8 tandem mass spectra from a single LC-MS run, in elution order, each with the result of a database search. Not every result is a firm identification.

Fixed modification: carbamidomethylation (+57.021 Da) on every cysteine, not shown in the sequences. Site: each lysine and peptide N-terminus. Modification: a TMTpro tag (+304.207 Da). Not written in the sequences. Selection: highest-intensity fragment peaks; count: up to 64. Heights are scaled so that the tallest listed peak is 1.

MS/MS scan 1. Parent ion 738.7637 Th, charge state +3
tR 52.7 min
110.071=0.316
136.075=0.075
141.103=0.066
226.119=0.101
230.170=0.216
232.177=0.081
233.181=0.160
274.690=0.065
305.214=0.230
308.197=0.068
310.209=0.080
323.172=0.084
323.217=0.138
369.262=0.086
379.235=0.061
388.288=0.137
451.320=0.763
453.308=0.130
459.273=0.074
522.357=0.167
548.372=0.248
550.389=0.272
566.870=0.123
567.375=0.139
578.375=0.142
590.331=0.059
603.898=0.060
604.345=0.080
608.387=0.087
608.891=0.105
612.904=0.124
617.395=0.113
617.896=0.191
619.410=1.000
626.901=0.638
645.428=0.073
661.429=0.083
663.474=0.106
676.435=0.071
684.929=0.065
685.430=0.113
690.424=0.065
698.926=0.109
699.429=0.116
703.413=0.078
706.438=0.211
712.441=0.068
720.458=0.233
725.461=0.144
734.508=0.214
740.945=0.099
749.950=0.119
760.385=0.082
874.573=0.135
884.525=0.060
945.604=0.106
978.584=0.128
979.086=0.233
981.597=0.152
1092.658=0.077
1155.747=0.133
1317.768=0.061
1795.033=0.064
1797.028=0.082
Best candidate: KVS(+79.97)LNTYTPAK
Chance of being right: 0.99
Theoretical neutral mass: 2213.2643 Da
Matched intensity: 34%
Cleavages seen: 5 of 10
Peaks accounted for:
110.071=0.316 = unassigned
136.075=0.075 = Imm-Y
141.103=0.066 = unassigned
226.119=0.101 = unassigned
230.170=0.216 = unassigned
232.177=0.081 = unassigned
233.181=0.160 = unassigned
274.690=0.065 = unassigned
305.214=0.230 = whole tag
308.197=0.068 = unassigned
310.209=0.080 = y3 2+
323.172=0.084 = unassigned
323.217=0.138 = unassigned
369.262=0.086 = b1 2+
379.235=0.061 = unassigned
388.288=0.137 = unassigned
451.320=0.763 = y1
453.308=0.130 = b3-H3PO4 2+
459.273=0.074 = unassigned
522.357=0.167 = y2
548.372=0.248 = unassigned
550.389=0.272 = unassigned
566.870=0.123 = b5-H3PO4 2+
567.375=0.139 = b5-H3PO4 2+ isotope
578.375=0.142 = unassigned
590.331=0.059 = unassigned
603.898=0.060 = unassigned
604.345=0.080 = unassigned
608.387=0.087 = unassigned
608.891=0.105 = unassigned
612.904=0.124 = unassigned
617.395=0.113 = b6-H3PO4 2+
617.896=0.191 = unassigned
619.410=1.000 = y3
626.901=0.638 = unassigned
645.428=0.073 = unassigned
661.429=0.083 = unassigned
663.474=0.106 = unassigned
676.435=0.071 = unassigned
684.929=0.065 = unassigned
685.430=0.113 = unassigned
690.424=0.065 = unassigned
698.926=0.109 = b7-H3PO4 2+
699.429=0.116 = b7-H3PO4 2+ isotope
703.413=0.078 = unassigned
706.438=0.211 = unassigned
712.441=0.068 = unassigned
720.458=0.233 = y4
725.461=0.144 = unassigned
734.508=0.214 = unassigned
740.945=0.099 = unassigned
749.950=0.119 = unassigned
760.385=0.082 = unassigned
874.573=0.135 = unassigned
884.525=0.060 = unassigned
945.604=0.106 = unassigned
978.584=0.128 = unassigned
979.086=0.233 = unassigned
981.597=0.152 = unassigned
1092.658=0.077 = unassigned
1155.747=0.133 = unassigned
1317.768=0.061 = unassigned
1795.033=0.064 = unassigned
1797.028=0.082 = unassigned

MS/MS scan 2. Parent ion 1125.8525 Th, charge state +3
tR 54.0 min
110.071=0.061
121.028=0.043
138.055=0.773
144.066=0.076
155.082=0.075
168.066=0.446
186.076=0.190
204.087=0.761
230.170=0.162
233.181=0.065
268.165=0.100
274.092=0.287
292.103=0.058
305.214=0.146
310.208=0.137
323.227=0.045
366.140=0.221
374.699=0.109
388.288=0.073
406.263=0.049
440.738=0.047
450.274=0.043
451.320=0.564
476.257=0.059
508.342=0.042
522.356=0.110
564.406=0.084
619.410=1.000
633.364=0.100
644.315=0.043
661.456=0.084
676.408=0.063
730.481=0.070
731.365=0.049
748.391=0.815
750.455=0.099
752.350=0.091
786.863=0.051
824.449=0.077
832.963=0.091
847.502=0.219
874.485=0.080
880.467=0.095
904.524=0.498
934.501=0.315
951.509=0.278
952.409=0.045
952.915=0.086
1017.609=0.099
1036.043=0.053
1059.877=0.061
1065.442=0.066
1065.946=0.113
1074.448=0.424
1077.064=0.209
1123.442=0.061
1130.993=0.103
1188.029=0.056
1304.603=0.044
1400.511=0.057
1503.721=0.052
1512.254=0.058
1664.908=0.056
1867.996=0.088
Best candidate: GRDDPGQQETDS(+79.97)SEDEDIIGPMPAK
Chance of being right: 0.90
Alternative assignments: GRDDPGQQETDSS(+79.97)EDEDIIGPMPAK (prob. 0.05)
Theoretical neutral mass: 3374.5471 Da
Matched intensity: 47%
Cleavages seen: 12 of 24
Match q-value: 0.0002
Peaks accounted for, assuming the first:
110.071=0.061 = unassigned
121.028=0.043 = unassigned
138.055=0.773 = unassigned
144.066=0.076 = unassigned
155.082=0.075 = int PG
168.066=0.446 = unassigned
186.076=0.190 = unassigned
204.087=0.761 = unassigned
230.170=0.162 = unassigned
233.181=0.065 = unassigned
268.165=0.100 = int IGP
274.092=0.287 = unassigned
292.103=0.058 = unassigned
305.214=0.146 = whole tag
310.208=0.137 = y3 2+
323.227=0.045 = unassigned
366.140=0.221 = unassigned
374.699=0.109 = b4 2+
388.288=0.073 = unassigned
406.263=0.049 = unassigned
440.738=0.047 = unassigned
450.274=0.043 = unassigned
451.320=0.564 = y1
476.257=0.059 = unassigned
508.342=0.042 = unassigned
522.356=0.110 = y2
564.406=0.084 = unassigned
619.410=1.000 = y3
633.364=0.100 = b3
644.315=0.043 = b9 2+
661.456=0.084 = unassigned
676.408=0.063 = unassigned
730.481=0.070 = unassigned
731.365=0.049 = b4-NH3
748.391=0.815 = b4
750.455=0.099 = y4
752.350=0.091 = b11 2+
786.863=0.051 = b12-H3PO4 2+
824.449=0.077 = unassigned
832.963=0.091 = unassigned
847.502=0.219 = y5
874.485=0.080 = unassigned
880.467=0.095 = unassigned
904.524=0.498 = y6
934.501=0.315 = unassigned
951.509=0.278 = unassigned
952.409=0.045 = b15-H3PO4 2+
952.915=0.086 = b15-H3PO4 2+ isotope
1017.609=0.099 = y7
1036.043=0.053 = unassigned
1059.877=0.061 = unassigned
1065.442=0.066 = unassigned
1065.946=0.113 = unassigned
1074.448=0.424 = b17-H3PO4 2+
1077.064=0.209 = unassigned
1123.442=0.061 = b17 2+
1130.993=0.103 = b18-H3PO4 2+
1188.029=0.056 = unassigned
1304.603=0.044 = unassigned
1400.511=0.057 = unassigned
1503.721=0.052 = unassigned
1512.254=0.058 = unassigned
1664.908=0.056 = unassigned
1867.996=0.088 = unassigned

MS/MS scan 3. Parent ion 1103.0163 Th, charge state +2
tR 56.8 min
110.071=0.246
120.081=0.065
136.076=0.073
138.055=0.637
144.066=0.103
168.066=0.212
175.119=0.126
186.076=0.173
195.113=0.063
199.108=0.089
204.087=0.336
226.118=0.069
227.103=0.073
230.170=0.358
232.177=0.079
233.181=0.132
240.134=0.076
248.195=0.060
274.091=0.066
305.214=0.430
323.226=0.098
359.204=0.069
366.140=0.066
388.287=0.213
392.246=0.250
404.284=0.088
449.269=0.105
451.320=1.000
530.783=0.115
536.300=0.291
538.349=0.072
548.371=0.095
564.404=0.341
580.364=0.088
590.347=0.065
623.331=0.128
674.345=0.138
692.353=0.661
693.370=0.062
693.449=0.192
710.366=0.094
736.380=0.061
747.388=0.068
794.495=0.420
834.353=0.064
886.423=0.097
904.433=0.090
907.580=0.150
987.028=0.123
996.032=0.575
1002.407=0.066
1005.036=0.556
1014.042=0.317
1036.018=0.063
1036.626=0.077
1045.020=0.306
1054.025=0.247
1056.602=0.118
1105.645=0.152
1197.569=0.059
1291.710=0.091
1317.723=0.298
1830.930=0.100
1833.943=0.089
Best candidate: SGSSS(+79.97)PDS(+79.97)EITELK
Chance of being right: 0.99
Theoretical neutral mass: 2204.0148 Da
Matched intensity: 41%
Cleavages seen: 11 of 13
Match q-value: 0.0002
Peaks accounted for:
110.071=0.246 = unassigned
120.081=0.065 = unassigned
136.076=0.073 = unassigned
138.055=0.637 = unassigned
144.066=0.103 = unassigned
168.066=0.212 = unassigned
175.119=0.126 = unassigned
186.076=0.173 = unassigned
195.113=0.063 = unassigned
199.108=0.089 = unassigned
204.087=0.336 = unassigned
226.118=0.069 = unassigned
227.103=0.073 = unassigned
230.170=0.358 = unassigned
232.177=0.079 = unassigned
233.181=0.132 = unassigned
240.134=0.076 = unassigned
248.195=0.060 = unassigned
274.091=0.066 = unassigned
305.214=0.430 = whole tag
323.226=0.098 = unassigned
359.204=0.069 = unassigned
366.140=0.066 = unassigned
388.287=0.213 = unassigned
392.246=0.250 = b1
404.284=0.088 = unassigned
449.269=0.105 = b2
451.320=1.000 = y1
530.783=0.115 = unassigned
536.300=0.291 = b3
538.349=0.072 = unassigned
548.371=0.095 = unassigned
564.404=0.341 = y2
580.364=0.088 = unassigned
590.347=0.065 = unassigned
623.331=0.128 = b4
674.345=0.138 = unassigned
692.353=0.661 = b5-H3PO4
693.370=0.062 = unassigned
693.449=0.192 = y3
710.366=0.094 = unassigned
736.380=0.061 = unassigned
747.388=0.068 = unassigned
794.495=0.420 = y4
834.353=0.064 = unassigned
886.423=0.097 = unassigned
904.433=0.090 = b7-H3PO4
907.580=0.150 = y5
987.028=0.123 = unassigned
996.032=0.575 = unassigned
1002.407=0.066 = b7
1005.036=0.556 = unassigned
1014.042=0.317 = unassigned
1036.018=0.063 = unassigned
1036.626=0.077 = y6
1045.020=0.306 = unassigned
1054.025=0.247 = precursor-H3PO4 2+
1056.602=0.118 = unassigned
1105.645=0.152 = y7-H3PO4
1197.569=0.059 = unassigned
1291.710=0.091 = unassigned
1317.723=0.298 = y9-H3PO4
1830.930=0.100 = unassigned
1833.943=0.089 = unassigned

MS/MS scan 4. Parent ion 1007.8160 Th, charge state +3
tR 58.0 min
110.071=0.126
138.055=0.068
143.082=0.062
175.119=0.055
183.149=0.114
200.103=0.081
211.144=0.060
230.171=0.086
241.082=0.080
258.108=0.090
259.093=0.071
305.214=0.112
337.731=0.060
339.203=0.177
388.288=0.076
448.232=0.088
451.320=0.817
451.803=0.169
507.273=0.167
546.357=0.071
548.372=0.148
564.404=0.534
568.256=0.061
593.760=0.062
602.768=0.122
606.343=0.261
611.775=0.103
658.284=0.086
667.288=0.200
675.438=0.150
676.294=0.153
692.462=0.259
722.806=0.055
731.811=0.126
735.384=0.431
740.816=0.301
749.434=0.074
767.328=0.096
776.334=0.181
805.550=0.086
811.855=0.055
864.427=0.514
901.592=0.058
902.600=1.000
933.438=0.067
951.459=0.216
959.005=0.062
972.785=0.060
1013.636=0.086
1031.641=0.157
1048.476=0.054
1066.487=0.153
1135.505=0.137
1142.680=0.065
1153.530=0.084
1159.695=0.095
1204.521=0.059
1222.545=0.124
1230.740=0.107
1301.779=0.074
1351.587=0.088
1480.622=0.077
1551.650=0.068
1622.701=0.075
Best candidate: SDVEESDS(+79.97)SEEAAAAQEPLQLK
Chance of being right: 0.50
Alternative assignments: SDVEESDSS(+79.97)EEAAAAQEPLQLK (prob. 0.45)
Peaks accounted for, assuming the first:
110.071=0.126 = unassigned
138.055=0.068 = unassigned
143.082=0.062 = int AA
175.119=0.055 = unassigned
183.149=0.114 = int PL-CO
200.103=0.081 = int AQ
211.144=0.060 = int PL
230.171=0.086 = unassigned
241.082=0.080 = int EE-H2O
258.108=0.090 = int QE
259.093=0.071 = int EE
305.214=0.112 = whole tag
337.731=0.060 = unassigned
339.203=0.177 = int PLQ
388.288=0.076 = unassigned
448.232=0.088 = unassigned
451.320=0.817 = y1
451.803=0.169 = y5 2+
507.273=0.167 = b2
546.357=0.071 = unassigned
548.372=0.148 = unassigned
564.404=0.534 = y2
568.256=0.061 = unassigned
593.760=0.062 = unassigned
602.768=0.122 = unassigned
606.343=0.261 = b3
611.775=0.103 = unassigned
658.284=0.086 = unassigned
667.288=0.200 = unassigned
675.438=0.150 = y3-NH3
676.294=0.153 = unassigned
692.462=0.259 = y3
722.806=0.055 = unassigned
731.811=0.126 = unassigned
735.384=0.431 = b4
740.816=0.301 = unassigned
749.434=0.074 = unassigned
767.328=0.096 = unassigned
776.334=0.181 = unassigned
805.550=0.086 = y4
811.855=0.055 = unassigned
864.427=0.514 = b5
901.592=0.058 = unassigned
902.600=1.000 = y5
933.438=0.067 = unassigned
951.459=0.216 = b6
959.005=0.062 = unassigned
972.785=0.060 = unassigned
1013.636=0.086 = y6-H2O
1031.641=0.157 = y6
1048.476=0.054 = b7-H2O
1066.487=0.153 = b7
1135.505=0.137 = b8-H3PO4
1142.680=0.065 = y7-NH3
1153.530=0.084 = unassigned
1159.695=0.095 = y7
1204.521=0.059 = unassigned
1222.545=0.124 = b9-H3PO4
1230.740=0.107 = y8
1301.779=0.074 = y9
1351.587=0.088 = b10-H3PO4
1480.622=0.077 = b11-H3PO4
1551.650=0.068 = b12-H3PO4
1622.701=0.075 = b13-H3PO4

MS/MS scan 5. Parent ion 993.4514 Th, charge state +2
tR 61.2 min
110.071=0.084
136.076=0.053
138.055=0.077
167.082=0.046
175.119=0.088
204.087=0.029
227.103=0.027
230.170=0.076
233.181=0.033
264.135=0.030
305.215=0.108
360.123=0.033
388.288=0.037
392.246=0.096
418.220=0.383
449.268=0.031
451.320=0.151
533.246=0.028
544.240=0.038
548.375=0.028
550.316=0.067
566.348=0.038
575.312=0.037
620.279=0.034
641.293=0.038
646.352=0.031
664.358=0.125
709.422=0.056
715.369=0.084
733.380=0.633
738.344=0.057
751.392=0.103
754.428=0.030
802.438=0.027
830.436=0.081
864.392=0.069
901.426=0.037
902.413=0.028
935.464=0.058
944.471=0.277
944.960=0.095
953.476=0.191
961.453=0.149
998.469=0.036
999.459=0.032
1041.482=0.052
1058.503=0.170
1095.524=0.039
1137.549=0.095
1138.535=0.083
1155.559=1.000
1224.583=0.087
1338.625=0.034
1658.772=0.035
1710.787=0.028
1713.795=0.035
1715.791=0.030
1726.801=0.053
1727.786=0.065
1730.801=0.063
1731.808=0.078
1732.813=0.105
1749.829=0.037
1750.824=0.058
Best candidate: SGTNS(+79.97)PPPPFSDWGR
Chance of being right: 0.90
Theoretical neutral mass: 1984.9005 Da
Matched intensity: 63%
Cleavages seen: 12 of 14
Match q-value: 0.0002
Peaks accounted for:
110.071=0.084 = unassigned
136.076=0.053 = unassigned
138.055=0.077 = unassigned
167.082=0.046 = unassigned
175.119=0.088 = y1
204.087=0.029 = unassigned
227.103=0.027 = unassigned
230.170=0.076 = unassigned
233.181=0.033 = unassigned
264.135=0.030 = unassigned
305.215=0.108 = whole tag
360.123=0.033 = unassigned
388.288=0.037 = unassigned
392.246=0.096 = b1
418.220=0.383 = y3
449.268=0.031 = b2
451.320=0.151 = unassigned
533.246=0.028 = y4
544.240=0.038 = int PPFSD
548.375=0.028 = unassigned
550.316=0.067 = b3
566.348=0.038 = unassigned
575.312=0.037 = unassigned
620.279=0.034 = y5
641.293=0.038 = int PPPFSD
646.352=0.031 = b4-H2O
664.358=0.125 = b4
709.422=0.056 = unassigned
715.369=0.084 = unassigned
733.380=0.633 = b5-H3PO4
738.344=0.057 = unassigned
751.392=0.103 = unassigned
754.428=0.030 = unassigned
802.438=0.027 = unassigned
830.436=0.081 = b6-H3PO4
864.392=0.069 = y7
901.426=0.037 = unassigned
902.413=0.028 = unassigned
935.464=0.058 = unassigned
944.471=0.277 = precursor-H3PO4 2+
944.960=0.095 = unassigned
953.476=0.191 = unassigned
961.453=0.149 = y8
998.469=0.036 = unassigned
999.459=0.032 = unassigned
1041.482=0.052 = y9-NH3
1058.503=0.170 = y9
1095.524=0.039 = unassigned
1137.549=0.095 = y10-H2O
1138.535=0.083 = y10-NH3
1155.559=1.000 = y10
1224.583=0.087 = y11-H3PO4
1338.625=0.034 = y12-H3PO4
1658.772=0.035 = unassigned
1710.787=0.028 = unassigned
1713.795=0.035 = unassigned
1715.791=0.030 = unassigned
1726.801=0.053 = unassigned
1727.786=0.065 = unassigned
1730.801=0.063 = unassigned
1731.808=0.078 = unassigned
1732.813=0.105 = unassigned
1749.829=0.037 = unassigned
1750.824=0.058 = unassigned

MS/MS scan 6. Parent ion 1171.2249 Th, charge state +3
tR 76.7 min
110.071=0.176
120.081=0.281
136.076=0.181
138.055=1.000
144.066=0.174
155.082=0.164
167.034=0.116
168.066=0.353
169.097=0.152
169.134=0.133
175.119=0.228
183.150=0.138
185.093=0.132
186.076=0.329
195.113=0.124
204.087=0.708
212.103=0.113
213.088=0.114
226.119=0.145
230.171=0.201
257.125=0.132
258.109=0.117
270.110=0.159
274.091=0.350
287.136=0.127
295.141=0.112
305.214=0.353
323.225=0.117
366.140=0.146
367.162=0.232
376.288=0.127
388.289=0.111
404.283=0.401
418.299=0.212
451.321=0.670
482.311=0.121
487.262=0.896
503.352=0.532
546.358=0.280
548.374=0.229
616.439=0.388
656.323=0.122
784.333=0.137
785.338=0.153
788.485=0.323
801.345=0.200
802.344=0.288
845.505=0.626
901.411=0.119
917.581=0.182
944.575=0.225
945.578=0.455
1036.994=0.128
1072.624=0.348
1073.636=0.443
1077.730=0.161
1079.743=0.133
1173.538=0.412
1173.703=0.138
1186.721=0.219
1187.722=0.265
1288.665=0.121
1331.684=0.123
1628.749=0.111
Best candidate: VVLGDGVQLPPGDYSTTPGGTLFS(+79.97)TT(+79.97)PGGTR
Chance of being right: 0.20
Alternative assignments: VVLGDGVQLPPGDYSTTPGGTLFST(+79.97)T(+79.97)PGGTR (prob. 0.10); VVLGDGVQLPPGDYSTT(+79.97)PGGTLFS(+79.97)TTPGGTR (prob. 0.05); VVLGDGVQLPPGDYSTTPGGTLFS(+79.97)T(+79.97)TPGGTR (prob. 0.05); something else (prob. 0.60)
Peaks accounted for, assuming the first:
110.071=0.176 = unassigned
120.081=0.281 = Imm-F
136.076=0.181 = Imm-Y
138.055=1.000 = unassigned
144.066=0.174 = unassigned
155.082=0.164 = unassigned
167.034=0.116 = unassigned
168.066=0.353 = unassigned
169.097=0.152 = unassigned
169.134=0.133 = unassigned
175.119=0.228 = y1
183.150=0.138 = unassigned
185.093=0.132 = unassigned
186.076=0.329 = unassigned
195.113=0.124 = unassigned
204.087=0.708 = unassigned
212.103=0.113 = int PGG
213.088=0.114 = unassigned
226.119=0.145 = unassigned
230.171=0.201 = unassigned
257.125=0.132 = unassigned
258.109=0.117 = unassigned
270.110=0.159 = int PGD
274.091=0.350 = unassigned
287.136=0.127 = unassigned
295.141=0.112 = unassigned
305.214=0.353 = whole tag
323.225=0.117 = unassigned
366.140=0.146 = unassigned
367.162=0.232 = int PPGD
376.288=0.127 = a1
388.289=0.111 = unassigned
404.283=0.401 = b1
418.299=0.212 = unassigned
451.321=0.670 = unassigned
482.311=0.121 = unassigned
487.262=0.896 = y5
503.352=0.532 = b2
546.358=0.280 = unassigned
548.374=0.229 = unassigned
616.439=0.388 = b3
656.323=0.122 = unassigned
784.333=0.137 = unassigned
785.338=0.153 = unassigned
788.485=0.323 = b5
801.345=0.200 = unassigned
802.344=0.288 = unassigned
845.505=0.626 = b6
901.411=0.119 = unassigned
917.581=0.182 = unassigned
944.575=0.225 = b7
945.578=0.455 = unassigned
1036.994=0.128 = unassigned
1072.624=0.348 = b8
1073.636=0.443 = b8 isotope
1077.730=0.161 = unassigned
1079.743=0.133 = unassigned
1173.538=0.412 = unassigned
1173.703=0.138 = unassigned
1186.721=0.219 = unassigned
1187.722=0.265 = unassigned
1288.665=0.121 = unassigned
1331.684=0.123 = unassigned
1628.749=0.111 = unassigned

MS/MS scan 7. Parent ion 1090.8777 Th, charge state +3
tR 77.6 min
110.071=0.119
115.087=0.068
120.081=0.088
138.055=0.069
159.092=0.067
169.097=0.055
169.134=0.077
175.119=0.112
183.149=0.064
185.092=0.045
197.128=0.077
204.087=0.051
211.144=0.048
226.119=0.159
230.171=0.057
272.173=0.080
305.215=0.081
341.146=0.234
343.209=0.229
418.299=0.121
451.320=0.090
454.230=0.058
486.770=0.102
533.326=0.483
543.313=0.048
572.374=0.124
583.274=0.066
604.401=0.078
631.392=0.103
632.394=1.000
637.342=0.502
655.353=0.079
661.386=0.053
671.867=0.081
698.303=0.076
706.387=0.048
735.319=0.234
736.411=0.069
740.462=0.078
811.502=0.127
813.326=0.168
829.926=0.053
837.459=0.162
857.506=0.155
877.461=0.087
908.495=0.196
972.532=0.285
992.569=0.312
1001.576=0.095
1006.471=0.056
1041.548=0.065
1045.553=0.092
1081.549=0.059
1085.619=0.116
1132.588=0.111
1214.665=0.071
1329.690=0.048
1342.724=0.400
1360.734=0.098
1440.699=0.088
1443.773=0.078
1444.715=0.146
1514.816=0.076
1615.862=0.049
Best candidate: IDVPQDLEDDLTATPLSHATVPQS(+79.97)PAR
Chance of being right: 0.99
Theoretical neutral mass: 3269.6142 Da
Matched intensity: 73%
Cleavages seen: 14 of 26
Peaks accounted for:
110.071=0.119 = Imm-H
115.087=0.068 = unassigned
120.081=0.088 = unassigned
138.055=0.069 = unassigned
159.092=0.067 = unassigned
169.097=0.055 = int PA
169.134=0.077 = int VP-CO
175.119=0.112 = y1
183.149=0.064 = int PL-CO
185.092=0.045 = unassigned
197.128=0.077 = int VP
204.087=0.051 = unassigned
211.144=0.048 = int PL
226.119=0.159 = int PQ
230.171=0.057 = unassigned
272.173=0.080 = unassigned
305.215=0.081 = whole tag
341.146=0.234 = int PQD
343.209=0.229 = y3
418.299=0.121 = b1
451.320=0.090 = unassigned
454.230=0.058 = int PQDL
486.770=0.102 = unassigned
533.326=0.483 = b2
543.313=0.048 = unassigned
572.374=0.124 = unassigned
583.274=0.066 = int PQDLE
604.401=0.078 = a3
631.392=0.103 = unassigned
632.394=1.000 = b3
637.342=0.502 = y6-H3PO4
655.353=0.079 = unassigned
661.386=0.053 = unassigned
671.867=0.081 = y13-H3PO4 2+
698.303=0.076 = int PQDLED
706.387=0.048 = unassigned
735.319=0.234 = y6
736.411=0.069 = y7-H3PO4
740.462=0.078 = unassigned
811.502=0.127 = unassigned
813.326=0.168 = unassigned
829.926=0.053 = unassigned
837.459=0.162 = y8-H3PO4
857.506=0.155 = b5
877.461=0.087 = unassigned
908.495=0.196 = y9-H3PO4
972.532=0.285 = b6
992.569=0.312 = unassigned
1001.576=0.095 = unassigned
1006.471=0.056 = y9
1041.548=0.065 = unassigned
1045.553=0.092 = y10-H3PO4
1081.549=0.059 = unassigned
1085.619=0.116 = b7
1132.588=0.111 = y11-H3PO4
1214.665=0.071 = b8
1329.690=0.048 = b9
1342.724=0.400 = y13-H3PO4
1360.734=0.098 = unassigned
1440.699=0.088 = y13
1443.773=0.078 = y14-H3PO4
1444.715=0.146 = b10
1514.816=0.076 = y15-H3PO4
1615.862=0.049 = y16-H3PO4

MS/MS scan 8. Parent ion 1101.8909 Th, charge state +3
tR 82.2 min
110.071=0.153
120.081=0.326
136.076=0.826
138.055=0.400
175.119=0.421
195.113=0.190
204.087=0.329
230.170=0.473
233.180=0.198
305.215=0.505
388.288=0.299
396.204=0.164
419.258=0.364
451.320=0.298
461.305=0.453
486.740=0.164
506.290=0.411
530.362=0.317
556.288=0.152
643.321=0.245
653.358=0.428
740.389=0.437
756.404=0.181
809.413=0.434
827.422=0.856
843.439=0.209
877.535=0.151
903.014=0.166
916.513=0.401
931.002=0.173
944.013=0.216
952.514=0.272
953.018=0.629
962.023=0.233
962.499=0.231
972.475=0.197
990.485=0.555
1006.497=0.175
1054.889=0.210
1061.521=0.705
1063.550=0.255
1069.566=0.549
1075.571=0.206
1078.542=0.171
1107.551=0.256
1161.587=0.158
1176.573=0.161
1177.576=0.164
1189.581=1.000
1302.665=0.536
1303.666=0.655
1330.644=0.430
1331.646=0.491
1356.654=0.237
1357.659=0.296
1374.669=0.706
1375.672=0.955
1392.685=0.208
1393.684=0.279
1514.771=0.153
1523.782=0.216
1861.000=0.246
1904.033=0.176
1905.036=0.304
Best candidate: NSFSSYAQLPKPTS(+79.97)TYSLSSFFR
Chance of being right: 0.90
Alternative assignments: NSFSSYAQLPKPTST(+79.97)YSLSSFFR (prob. 0.05)
Theoretical neutral mass: 3302.6510 Da
Matched intensity: 53%
Cleavages seen: 17 of 22
Peaks accounted for, assuming the first:
110.071=0.153 = unassigned
120.081=0.326 = Imm-F
136.076=0.826 = Imm-Y
138.055=0.400 = unassigned
175.119=0.421 = y1
195.113=0.190 = unassigned
204.087=0.329 = unassigned
230.170=0.473 = unassigned
233.180=0.198 = unassigned
305.215=0.505 = whole tag
388.288=0.299 = unassigned
396.204=0.164 = unassigned
419.258=0.364 = b1
451.320=0.298 = unassigned
461.305=0.453 = unassigned
486.740=0.164 = unassigned
506.290=0.411 = b2
530.362=0.317 = int PK
556.288=0.152 = y4
643.321=0.245 = y5
653.358=0.428 = b3
740.389=0.437 = b4
756.404=0.181 = y6
809.413=0.434 = b5-H2O
827.422=0.856 = b5
843.439=0.209 = y7
877.535=0.151 = unassigned
903.014=0.166 = unassigned
916.513=0.401 = b11 2+
931.002=0.173 = unassigned
944.013=0.216 = unassigned
952.514=0.272 = y14-H3PO4 2+
953.018=0.629 = unassigned
962.023=0.233 = unassigned
962.499=0.231 = unassigned
972.475=0.197 = b6-H2O
990.485=0.555 = b6
1006.497=0.175 = y8
1054.889=0.210 = unassigned
1061.521=0.705 = b7
1063.550=0.255 = unassigned
1069.566=0.549 = unassigned
1075.571=0.206 = unassigned
1078.542=0.171 = unassigned
1107.551=0.256 = y9
1161.587=0.158 = a8
1176.573=0.161 = y10-H3PO4
1177.576=0.164 = y10-H3PO4 isotope
1189.581=1.000 = b8
1302.665=0.536 = b9
1303.666=0.655 = b9 isotope
1330.644=0.430 = unassigned
1331.646=0.491 = unassigned
1356.654=0.237 = unassigned
1357.659=0.296 = unassigned
1374.669=0.706 = unassigned
1375.672=0.955 = unassigned
1392.685=0.208 = unassigned
1393.684=0.279 = unassigned
1514.771=0.153 = unassigned
1523.782=0.216 = unassigned
1861.000=0.246 = unassigned
1904.033=0.176 = y14-H3PO4
1905.036=0.304 = y14-H3PO4 isotope

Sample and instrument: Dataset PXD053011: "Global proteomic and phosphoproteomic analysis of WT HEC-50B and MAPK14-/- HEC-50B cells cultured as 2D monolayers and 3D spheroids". Sample organism: Homo sapiens. The study asks how 3D spheroid culture, which mimics malignant peritoneal effusion, changes the proteome and phosphoproteome of high grade endometrial carcinoma cells, and whether the kinase MAPK14 (p38a) is needed for these changes. Wild type and MAPK14 knockout HEC-50B cells were grown as 2D monolayers or 3D spheroids for 12 days in biological triplicate, then TMTpro 16plex labelled and pooled. These runs are the phosphopeptide-enriched fractions of the pooled plex. The sample: strain: HEC-50B; material: cells; time: 12 days culture; extract: phosphopeptides (Fe-NTA enrichment); mixed conditions: wild type and MAPK14 knockout, 2D monolayer and 3D spheroid; fraction: 4. The digest was prepared with trypsin. Fragmentation: HCD; instrument: Orbitrap Exploris 480.